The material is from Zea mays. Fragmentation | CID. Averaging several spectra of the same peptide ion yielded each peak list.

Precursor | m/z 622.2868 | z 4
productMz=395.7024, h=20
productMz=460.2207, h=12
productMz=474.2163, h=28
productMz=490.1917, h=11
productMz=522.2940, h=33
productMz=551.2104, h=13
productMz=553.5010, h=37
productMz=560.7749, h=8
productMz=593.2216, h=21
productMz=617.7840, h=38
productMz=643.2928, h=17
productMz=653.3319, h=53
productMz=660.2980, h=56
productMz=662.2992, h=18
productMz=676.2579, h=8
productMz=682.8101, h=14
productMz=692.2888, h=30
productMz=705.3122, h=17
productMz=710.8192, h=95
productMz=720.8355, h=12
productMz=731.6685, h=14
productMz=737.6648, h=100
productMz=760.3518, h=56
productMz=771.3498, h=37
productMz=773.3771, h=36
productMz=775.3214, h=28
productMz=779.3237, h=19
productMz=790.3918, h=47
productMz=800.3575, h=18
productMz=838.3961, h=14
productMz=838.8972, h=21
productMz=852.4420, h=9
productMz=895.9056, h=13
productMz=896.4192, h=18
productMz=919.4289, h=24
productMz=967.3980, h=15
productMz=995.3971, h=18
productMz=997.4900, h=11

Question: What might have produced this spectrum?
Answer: SSTPEGHDGVVGEDSLEHMAYLR
P(correct): 99%

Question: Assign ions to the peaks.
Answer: 522.2940 is y(4)+; 653.3319 is y(5)+; 790.3918 is y(6)+; 395.7024 is y(6)++; 919.4289 is y(7)+; 460.2207 is y(7)++; 617.7840 is y(10)++; 710.8192 is y(12)++; 474.2163 is y(12)+++; 760.3518 is y(13)++; 838.3961 is y(15)++; 895.9056 is y(16)++; 643.2928 is y(17)+++; 662.2992 is y(18)+++; 705.3122 is y(19)+++; 737.6648 is y(20)+++; 553.5010 is y(20)++++; 800.3575 is y(22)+++; 967.3980 is b(10)+; 773.3771 is y(6)-NH3+; 775.3214 is b(16)-H2O++; 593.2216 is internal-PEGHDG; 838.8972 is y(15)++ iso1; 896.4192 is y(16)++ iso1